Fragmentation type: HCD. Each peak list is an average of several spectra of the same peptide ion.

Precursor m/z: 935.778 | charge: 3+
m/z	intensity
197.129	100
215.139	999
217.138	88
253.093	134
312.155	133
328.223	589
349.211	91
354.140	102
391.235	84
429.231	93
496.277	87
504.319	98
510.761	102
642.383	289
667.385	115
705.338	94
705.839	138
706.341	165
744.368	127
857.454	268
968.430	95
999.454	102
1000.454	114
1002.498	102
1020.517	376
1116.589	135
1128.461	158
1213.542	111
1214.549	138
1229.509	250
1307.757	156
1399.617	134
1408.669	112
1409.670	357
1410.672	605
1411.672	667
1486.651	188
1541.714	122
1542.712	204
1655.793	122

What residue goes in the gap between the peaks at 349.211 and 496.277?
The difference is 147.066, which corresponds to phenylalanine (F), residue mass 147.068.

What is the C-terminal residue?
K (lysine).

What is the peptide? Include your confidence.
DHTPPPVLYWLSGLTC[+57.0215]NDENFTTK (confident, 99%)

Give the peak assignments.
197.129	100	n/a
215.139	999	n/a
217.138	88	n/a
253.093	134	b2
312.155	133	n/a
328.223	589	n/a
349.211	91	y3
354.140	102	b3
391.235	84	internal-PPPV
429.231	93	b8++
496.277	87	y4
504.319	98	internal-PPPVL
510.761	102	b9++
642.383	289	n/a
667.385	115	internal-PPPVLY
705.338	94	n/a
705.839	138	n/a
706.341	165	n/a
744.368	127	b7
857.454	268	b8
968.430	95	y8
999.454	102	n/a
1000.454	114	n/a
1002.498	102	b9-H2O
1020.517	376	b9
1116.589	135	n/a
1128.461	158	y9
1213.542	111	n/a
1214.549	138	n/a
1229.509	250	y10
1307.757	156	n/a
1399.617	134	y12
1408.669	112	n/a
1409.670	357	n/a
1410.672	605	n/a
1411.672	667	n/a
1486.651	188	y13
1541.714	122	n/a
1542.712	204	n/a
1655.793	122	n/a